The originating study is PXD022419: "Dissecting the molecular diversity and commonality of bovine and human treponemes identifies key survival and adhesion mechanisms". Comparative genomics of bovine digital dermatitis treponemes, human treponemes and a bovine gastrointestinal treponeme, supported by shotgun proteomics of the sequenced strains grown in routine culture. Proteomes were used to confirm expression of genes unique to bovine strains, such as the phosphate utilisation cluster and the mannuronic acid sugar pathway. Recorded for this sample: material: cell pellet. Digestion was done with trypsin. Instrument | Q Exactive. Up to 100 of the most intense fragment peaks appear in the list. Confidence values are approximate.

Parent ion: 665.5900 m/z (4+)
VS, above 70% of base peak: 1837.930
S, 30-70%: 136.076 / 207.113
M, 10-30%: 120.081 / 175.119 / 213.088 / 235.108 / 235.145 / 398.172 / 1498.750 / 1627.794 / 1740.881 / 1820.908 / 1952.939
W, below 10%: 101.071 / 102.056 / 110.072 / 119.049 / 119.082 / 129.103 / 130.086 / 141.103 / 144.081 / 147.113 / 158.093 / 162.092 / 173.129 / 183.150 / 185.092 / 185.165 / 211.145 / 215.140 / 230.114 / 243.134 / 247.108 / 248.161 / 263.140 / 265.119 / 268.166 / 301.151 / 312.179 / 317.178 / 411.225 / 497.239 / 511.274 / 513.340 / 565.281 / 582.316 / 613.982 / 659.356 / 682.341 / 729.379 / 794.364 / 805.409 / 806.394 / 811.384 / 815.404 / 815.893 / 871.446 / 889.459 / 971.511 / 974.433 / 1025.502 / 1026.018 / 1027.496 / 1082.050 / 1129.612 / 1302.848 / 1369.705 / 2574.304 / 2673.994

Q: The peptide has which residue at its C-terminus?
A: Arginine (R)

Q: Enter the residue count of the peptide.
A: Length: 22 residues.

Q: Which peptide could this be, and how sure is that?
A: SFYVLPDPLEEQNREIFAAQHR
ID confidence: 99%

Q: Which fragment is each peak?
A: 1837.93 [y15], 136.08 [imm Y], 207.11 [a2], 1627.79 [y13], 1740.88 [y14], 120.08 [imm F], 235.15 [internal-YV-CO], 235.11 [b2], 398.17 [b3], 1952.94 [y16], 1498.75 [y12], 1820.91 [y15-NH3], 175.12 [y1], 213.09 [internal-PD], 263.14 [internal-YV], 185.09 [internal-PD-CO], 183.15 [internal-LP-CO], 110.07 [imm H], 1369.71 [y11], 102.06 [imm E], 729.38 [y6], 1025.50 [y17^2], 211.15 [internal-LP], 243.13 [internal-LE], 582.32 [y5], 215.14 [internal-LE-CO], 565.28 [y5-NH3], 511.27 [y4], 101.07 [imm Q], 497.24 [b4], 312.18 [y2], 1082.05 [y18^2], 971.51 [y8], 158.09 [y1-NH3]
Apparently also in the isolation window: TQAITYVLEYEDGVYTK (3+), giving 147.11 [y1], 230.11 [b2], 248.16 [y2], 301.15 [b3], 411.23 [y3], 682.34 [y6], 811.38 [y7]